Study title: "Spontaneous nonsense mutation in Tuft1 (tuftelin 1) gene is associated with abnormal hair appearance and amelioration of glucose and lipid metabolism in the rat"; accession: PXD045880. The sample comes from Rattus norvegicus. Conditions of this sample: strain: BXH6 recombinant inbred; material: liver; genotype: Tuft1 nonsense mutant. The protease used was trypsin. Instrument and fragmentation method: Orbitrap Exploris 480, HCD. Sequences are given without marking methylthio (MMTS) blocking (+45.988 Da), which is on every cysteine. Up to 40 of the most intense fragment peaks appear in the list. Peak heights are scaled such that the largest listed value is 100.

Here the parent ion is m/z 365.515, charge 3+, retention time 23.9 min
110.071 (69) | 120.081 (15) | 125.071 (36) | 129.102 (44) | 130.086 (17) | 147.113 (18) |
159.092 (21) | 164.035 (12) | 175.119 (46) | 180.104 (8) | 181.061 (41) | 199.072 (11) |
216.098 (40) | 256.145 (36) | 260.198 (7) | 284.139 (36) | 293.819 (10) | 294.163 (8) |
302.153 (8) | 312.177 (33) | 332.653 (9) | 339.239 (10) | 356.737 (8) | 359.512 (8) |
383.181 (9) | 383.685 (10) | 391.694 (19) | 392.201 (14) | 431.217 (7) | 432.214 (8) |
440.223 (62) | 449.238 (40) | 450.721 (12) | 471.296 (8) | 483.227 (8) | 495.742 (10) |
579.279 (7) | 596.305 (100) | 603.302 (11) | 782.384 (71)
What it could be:
1. SQPWFHHR (prob. 0.99)
Modified residues: none; Molecular formula: C51H67N17O11; Calculated mass: 1093.5206 Da; Share of listed intensity explained: 69%; Cleavages seen: 6 of 7; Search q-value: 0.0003; Protein: Growth factor receptor-bound protein 14 (Grb14, O88900)
Fragment annotation: immonium H at 110.07, immonium F at 120.08, immonium W at 159.09, y(1) at 175.12, b(2)-17 at 199.07, b(2) at 216.10, int(PW-28) at 256.15, int(PW) at 284.14, y(6)^3+ at 293.82, y(2) at 312.18, parent-18^3+ at 359.51, b(6)-18^2+ at 383.18, y(5)^2+ at 391.69, y(3)-17 at 432.21, y(6)^2+ at 440.22, y(3) at 449.24, y(7)-17^2+ at 495.74, y(4)-17 at 579.28, y(4) at 596.31, y(5) at 782.38